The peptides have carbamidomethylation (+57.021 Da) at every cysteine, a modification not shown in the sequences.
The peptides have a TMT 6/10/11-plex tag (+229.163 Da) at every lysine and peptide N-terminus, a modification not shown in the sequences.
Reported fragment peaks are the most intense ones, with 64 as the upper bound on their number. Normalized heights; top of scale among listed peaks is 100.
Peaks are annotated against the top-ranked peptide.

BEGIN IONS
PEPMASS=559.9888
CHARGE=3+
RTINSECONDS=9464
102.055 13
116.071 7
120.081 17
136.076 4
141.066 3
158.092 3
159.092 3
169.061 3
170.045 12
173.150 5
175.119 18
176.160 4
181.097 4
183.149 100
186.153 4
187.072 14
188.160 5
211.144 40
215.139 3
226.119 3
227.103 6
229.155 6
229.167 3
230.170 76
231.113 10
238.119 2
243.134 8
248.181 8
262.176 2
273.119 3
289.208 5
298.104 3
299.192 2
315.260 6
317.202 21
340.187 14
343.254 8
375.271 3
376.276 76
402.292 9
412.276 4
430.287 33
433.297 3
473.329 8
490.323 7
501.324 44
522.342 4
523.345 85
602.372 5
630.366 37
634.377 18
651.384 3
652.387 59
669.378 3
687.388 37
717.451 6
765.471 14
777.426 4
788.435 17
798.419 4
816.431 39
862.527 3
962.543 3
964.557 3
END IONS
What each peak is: 102.055 imm(E), 120.081 imm(F), 169.061 int. EG-H2O, 183.149 int. PL-CO, 187.072 int. EG, 211.144 int. PL, 215.139 int. LE-CO, 227.103 int. EP, 230.170 tag ion, 243.134 int. LE, 262.176 y2++, 289.208 a1, 317.202 b1, 340.187 int. EPL, 376.276 y1, 402.292 a2, 412.276 b2-H2O, 430.287 b2, 473.329 a3, 501.324 b3, 523.345 y2, 602.372 a4, 630.366 b4, 634.377 y3-H2O, 652.387 y3, 669.378 b5-H2O, 687.388 b5, 765.471 y4, 788.435 a6, 798.419 b6-H2O, 816.431 b6, 862.527 y5
Proposed sequence: SLAEGEPLEFK (99%)
PTMs: only the fixed ones
Molecular formula: C71[13C]8H126N14[15N]2O23
Source protein: CSD domain-containing protein (EMIHUDRAFT_49364, R1DHM9)
Neutral mass: 1676.945 Da
Residues whose order the peaks leave open: none

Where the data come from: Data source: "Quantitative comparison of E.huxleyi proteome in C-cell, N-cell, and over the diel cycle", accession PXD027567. The sample derives from Emiliania huxleyi. Quantitative TMT proteomics of whole-cell Emiliania huxleyi proteome over a 24 hour light/dark cycle, and comparing calcifying C-cells with non-calcifying N-cells. The design samples time points across the diel cycle. For digestion, trypsin was used. Note that the data were acquired on Q Exactive HF with HCD fragmentation.